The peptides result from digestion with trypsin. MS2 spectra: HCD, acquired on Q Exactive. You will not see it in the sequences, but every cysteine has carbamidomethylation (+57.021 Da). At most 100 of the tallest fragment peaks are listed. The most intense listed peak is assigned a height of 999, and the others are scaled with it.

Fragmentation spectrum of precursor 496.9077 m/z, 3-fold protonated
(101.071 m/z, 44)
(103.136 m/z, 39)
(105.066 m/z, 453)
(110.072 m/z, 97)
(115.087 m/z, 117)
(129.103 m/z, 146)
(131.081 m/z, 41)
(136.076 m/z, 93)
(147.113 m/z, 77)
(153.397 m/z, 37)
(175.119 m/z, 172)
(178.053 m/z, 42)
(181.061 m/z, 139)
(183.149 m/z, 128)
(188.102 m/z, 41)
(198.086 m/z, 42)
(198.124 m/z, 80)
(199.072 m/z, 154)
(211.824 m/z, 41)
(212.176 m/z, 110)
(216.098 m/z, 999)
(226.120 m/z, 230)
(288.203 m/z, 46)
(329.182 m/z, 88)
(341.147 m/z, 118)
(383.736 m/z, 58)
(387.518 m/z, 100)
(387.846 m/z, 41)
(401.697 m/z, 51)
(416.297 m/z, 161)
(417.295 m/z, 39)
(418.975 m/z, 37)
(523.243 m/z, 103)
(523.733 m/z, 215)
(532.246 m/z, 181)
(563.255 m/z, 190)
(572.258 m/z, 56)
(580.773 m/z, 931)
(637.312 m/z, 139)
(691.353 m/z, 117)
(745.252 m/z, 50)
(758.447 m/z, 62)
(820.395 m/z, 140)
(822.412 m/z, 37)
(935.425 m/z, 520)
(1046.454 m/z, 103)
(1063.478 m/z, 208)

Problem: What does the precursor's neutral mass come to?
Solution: That works out to 1487.701 Da: (m/z − 1.00728) × 3.

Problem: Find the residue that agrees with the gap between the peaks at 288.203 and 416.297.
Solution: They sit 128.094 apart, and that matches lysine (K) (residue mass 128.095).

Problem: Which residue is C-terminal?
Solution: It is arginine (R).

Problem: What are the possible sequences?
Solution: SQLPQDECDKLR, probability 0.99

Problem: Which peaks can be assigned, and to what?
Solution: 101.071 [imm Q], 175.119 [y1], 188.102 [a2], 198.086 [b2-H2O], 198.124 [int. PQ-CO], 199.072 [b2-NH3], 216.098 [b2], 226.120 [int. PQ], 288.203 [y2], 329.182 [b3], 341.147 [int. PQD], 387.518 [y9³⁺], 401.697 [y6-H2O²⁺], 416.297 [y3], 523.243 [y8-H2O²⁺], 523.733 [y8-NH3²⁺], 532.246 [y8²⁺], 572.258 [y9-NH3²⁺], 580.773 [y9²⁺], 637.312 [y10²⁺], 691.353 [y5], 820.395 [y6], 935.425 [y7], 1046.454 [y8-NH3], 1063.478 [y8]